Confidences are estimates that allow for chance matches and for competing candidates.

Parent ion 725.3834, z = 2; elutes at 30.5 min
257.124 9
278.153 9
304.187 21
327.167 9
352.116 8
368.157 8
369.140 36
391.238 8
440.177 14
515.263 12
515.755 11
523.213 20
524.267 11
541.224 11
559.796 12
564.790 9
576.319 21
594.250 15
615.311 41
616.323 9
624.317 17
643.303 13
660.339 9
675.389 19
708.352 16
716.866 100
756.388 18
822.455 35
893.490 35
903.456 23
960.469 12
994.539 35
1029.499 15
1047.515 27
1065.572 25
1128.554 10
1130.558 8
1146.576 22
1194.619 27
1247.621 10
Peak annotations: y3 (304.19), b6 (643.30), b7 (756.39), b8 (903.46), b9 (960.47), b10 (1047.52), b10²⁺ (524.27), b11 (1146.58), b12 (1247.62), b12²⁺ (624.32), b10-H2O (1029.50), b11-H2O (1128.55), b11-H2O²⁺ (564.79), b12-H2O²⁺ (615.31), parent-NH3²⁺ (716.87)
Best hit: VGDQDKLFGSVTAL
Assignment confidence: 99%
Matched intensity: 45%; Cleavages seen: 7 of 13; Precursor neutral mass: 1448.752 Da; Termini: one end was not made by the enzyme; Stretches of unproven order: V1-K6, A13-L14

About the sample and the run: Sample species: Myxococcus xanthus DK 1622. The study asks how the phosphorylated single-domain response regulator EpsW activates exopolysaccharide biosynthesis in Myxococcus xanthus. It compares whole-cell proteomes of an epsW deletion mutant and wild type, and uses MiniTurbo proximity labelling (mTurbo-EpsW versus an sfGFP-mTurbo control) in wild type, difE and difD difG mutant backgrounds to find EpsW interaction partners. The sample was digested using trypsin. Setup: Orbitrap Exploris 480, HCD.